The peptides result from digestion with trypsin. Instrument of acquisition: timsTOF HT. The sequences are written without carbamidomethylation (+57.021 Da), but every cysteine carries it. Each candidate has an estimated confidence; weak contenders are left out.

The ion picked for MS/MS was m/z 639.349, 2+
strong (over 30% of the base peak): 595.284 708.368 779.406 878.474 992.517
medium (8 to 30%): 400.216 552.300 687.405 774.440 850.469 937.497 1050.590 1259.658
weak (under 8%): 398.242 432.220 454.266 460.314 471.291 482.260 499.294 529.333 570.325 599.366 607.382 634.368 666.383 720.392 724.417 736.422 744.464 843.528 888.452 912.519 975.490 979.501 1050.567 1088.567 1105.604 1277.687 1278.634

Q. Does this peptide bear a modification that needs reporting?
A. Nope.

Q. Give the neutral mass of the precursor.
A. Applying (m/z − 1.00728) × 2 yields 1276.683 Da.

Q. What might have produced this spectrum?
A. TALNVALYQER
Posterior probability: 0.99
Close rivals: nothing close

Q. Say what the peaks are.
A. {"y6": 779.406, "y5": 708.368, "y8": 992.517, "y4": 595.284, "y7": 878.474, "b4": 400.216, "b5-NH3": 482.260, "y9": 1105.604, "int. ALNV": 398.242, "precursor": 1277.687, "y3": 432.220, "y8-NH3": 975.490, "b6": 570.325, "b7-NH3": 666.383, "y9-NH3": 1088.567}
Further peaks fit a co-eluting peptide: KVEIYSPASVVSKPLATK [z=3] - y5 529.333, b6 720.392, y7 744.464, y8 843.528